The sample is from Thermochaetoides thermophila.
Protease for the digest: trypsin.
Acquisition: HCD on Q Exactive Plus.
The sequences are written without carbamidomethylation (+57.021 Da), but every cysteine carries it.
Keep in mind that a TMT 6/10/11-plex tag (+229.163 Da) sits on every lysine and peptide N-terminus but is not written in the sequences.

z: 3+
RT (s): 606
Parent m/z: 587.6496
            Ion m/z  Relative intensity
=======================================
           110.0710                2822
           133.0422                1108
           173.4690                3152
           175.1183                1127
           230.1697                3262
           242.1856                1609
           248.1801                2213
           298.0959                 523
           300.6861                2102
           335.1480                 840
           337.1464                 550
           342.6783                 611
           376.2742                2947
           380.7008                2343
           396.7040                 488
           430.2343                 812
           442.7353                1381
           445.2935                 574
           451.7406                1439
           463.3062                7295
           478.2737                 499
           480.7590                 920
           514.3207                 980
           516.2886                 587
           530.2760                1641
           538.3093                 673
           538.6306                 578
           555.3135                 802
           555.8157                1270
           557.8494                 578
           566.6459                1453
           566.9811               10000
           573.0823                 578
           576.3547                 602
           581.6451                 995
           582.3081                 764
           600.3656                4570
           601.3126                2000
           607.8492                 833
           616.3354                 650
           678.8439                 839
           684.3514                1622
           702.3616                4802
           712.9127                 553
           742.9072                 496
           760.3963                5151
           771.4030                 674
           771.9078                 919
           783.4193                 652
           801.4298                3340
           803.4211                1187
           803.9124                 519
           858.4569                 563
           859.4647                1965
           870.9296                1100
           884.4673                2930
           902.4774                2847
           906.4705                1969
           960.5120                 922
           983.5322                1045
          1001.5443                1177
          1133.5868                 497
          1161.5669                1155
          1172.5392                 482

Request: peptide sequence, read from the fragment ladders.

The precursor m/z of 587.6496 at charge 3+ translates to a neutral mass of 1759.927 Da.

y ladder (C-terminus first), start = water + proton (19.018):
y1 376.2742: +357.2564 = K(+229.16)
y2 463.3062: +87.0320 = S
y3 600.3656: +137.0594 = H
y4 760.3963: +160.0307 = C(+57.02)
y5 859.4647: +99.0684 = V
y6 960.5120: +101.0473 = T
End of the y ladder to MH+: 800.42 = a stretch that the mass alone does not identify

From a start of one proton (1.007), the b ions read from the N-terminal end:
b 530.2760: +529.2687 = maybe H + Y, or N + W, after taking off the terminal +229.16; order not shown
b 601.3126: +71.0366 = A
b 702.3616: +101.0490 = T
b 801.4298: +99.0682 = V
b 902.4774: +101.0476 = T
b 1001.5443: +99.0669 = V
b 1161.5669: +160.0226 = C(+57.02)
Last b ion to MH+ minus water: 581.36 = a stretch that the mass alone does not identify

Putting the steps together: [gap 529.2687]ATVTVCHSK. This is not a full sequence.

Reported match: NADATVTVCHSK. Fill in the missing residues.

[+229.1629]-NAD weighs 529.270, for the gap of 529.2687.
Its calculated mass is 1759.929 Da, and the precursor gives 1759.927.

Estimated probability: 0.99
Peak identities: y1 = 376.27, y2 = 463.31, y3 = 600.37, y3++ = 300.69, y4 = 760.40, y4++ = 380.70, y5 = 859.46, y5++ = 430.23, y6 = 960.51, y6++ = 480.76, y9++ = 616.34, b3 = 530.28, b4 = 601.31, b5 = 702.36, b6 = 801.43, b7 = 902.48, b8 = 1001.54, b9 = 1161.57, y2-H2O = 445.29, b5-H2O = 684.35, b6-H2O = 783.42, b7-H2O = 884.47, b8-H2O = 983.53, a9 = 1133.59, parent-H2O+++ = 581.65, int CH = 298.10, H immonium = 110.07, C(cam) immonium = 133.04, tag ion = 230.17